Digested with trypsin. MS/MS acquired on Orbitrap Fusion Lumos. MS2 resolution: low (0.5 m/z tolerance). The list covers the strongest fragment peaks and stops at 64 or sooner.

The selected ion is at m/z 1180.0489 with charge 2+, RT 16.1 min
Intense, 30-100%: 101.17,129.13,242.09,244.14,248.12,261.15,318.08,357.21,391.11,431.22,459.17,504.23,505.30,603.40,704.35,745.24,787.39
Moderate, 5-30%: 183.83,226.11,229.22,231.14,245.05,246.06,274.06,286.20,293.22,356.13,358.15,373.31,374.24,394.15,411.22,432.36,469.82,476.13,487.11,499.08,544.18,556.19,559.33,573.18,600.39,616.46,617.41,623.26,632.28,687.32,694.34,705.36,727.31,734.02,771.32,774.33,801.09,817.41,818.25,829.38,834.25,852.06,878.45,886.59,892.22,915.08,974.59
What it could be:
#1 IDQFLQLADYDWM[Oxidation]TGDLGNK (confident, 98%)
PTMs: oxidation on M13
Backbone bonds with an ion: 10 of 19
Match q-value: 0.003
Peak identities: 261.15 [y(2)]; 318.08 [y(3)]; 431.22 [y(4)]; 603.40 [y(6)]; 704.35 [y(7)]; 229.22 [b(2)]; 357.21 [b(3)]; 504.23 [b(4)]; 617.41 [b(5)]; 745.24 [b(6)]; 129.13 [y(1)-18]; 244.14 [y(2)-17]; 687.32 [y(7)-17]; 600.39 [b(5)-17]; 727.31 [b(6)-18]; 358.15 [b(3) M+1]; 432.36 [y(4) M+1]